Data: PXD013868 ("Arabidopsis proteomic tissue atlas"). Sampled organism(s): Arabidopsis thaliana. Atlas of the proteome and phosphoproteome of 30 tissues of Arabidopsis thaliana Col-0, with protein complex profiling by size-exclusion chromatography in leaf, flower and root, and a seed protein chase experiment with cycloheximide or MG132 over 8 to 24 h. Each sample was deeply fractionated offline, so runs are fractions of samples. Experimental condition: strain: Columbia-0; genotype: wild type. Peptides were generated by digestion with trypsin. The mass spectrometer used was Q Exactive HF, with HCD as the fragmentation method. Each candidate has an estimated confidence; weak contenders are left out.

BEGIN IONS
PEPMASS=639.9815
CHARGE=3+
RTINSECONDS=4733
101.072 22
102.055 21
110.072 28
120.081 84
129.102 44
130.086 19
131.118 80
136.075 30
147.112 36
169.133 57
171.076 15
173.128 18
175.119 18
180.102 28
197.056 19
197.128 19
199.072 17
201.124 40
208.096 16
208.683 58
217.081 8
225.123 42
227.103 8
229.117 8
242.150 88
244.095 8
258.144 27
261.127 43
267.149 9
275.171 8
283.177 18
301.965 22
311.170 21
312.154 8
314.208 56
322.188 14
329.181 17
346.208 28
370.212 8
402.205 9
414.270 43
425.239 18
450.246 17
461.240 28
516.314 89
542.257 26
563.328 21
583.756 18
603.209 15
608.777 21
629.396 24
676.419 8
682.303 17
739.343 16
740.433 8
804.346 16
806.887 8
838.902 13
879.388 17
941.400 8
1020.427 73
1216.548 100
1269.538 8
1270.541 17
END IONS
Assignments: 1216.548 y10; 242.150 b2; 120.081 immonium F; 1020.427 y8; 314.208 SIL internal; 129.102 y1-H2O; 225.123 b2-NH3; 147.112 y1; 461.240 SILM(ox) internal; 110.072 immonium H; 258.144 y2-H2O; 542.257 y4; 101.072 immonium Q; 311.170 b3-H2O; 608.777 y10++; 102.055 immonium E; 130.086 y1-NH3; 425.239 b4-NH3; 329.181 b3; 804.346 y6; 838.902 y14++; 312.154 b3-NH3
Candidates, best first:
1. LQSILM(ox)PVSEFDHEEK, confident, 99%
Mods: oxidation on M6
Elemental formula: C84H132N20O29S
Calculated monoisotopic mass: 1916.9190 Da
Explained intensity: 46%
Backbone bonds with an ion: 7 of 15
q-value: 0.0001
Neutral mass: 1916.923 Da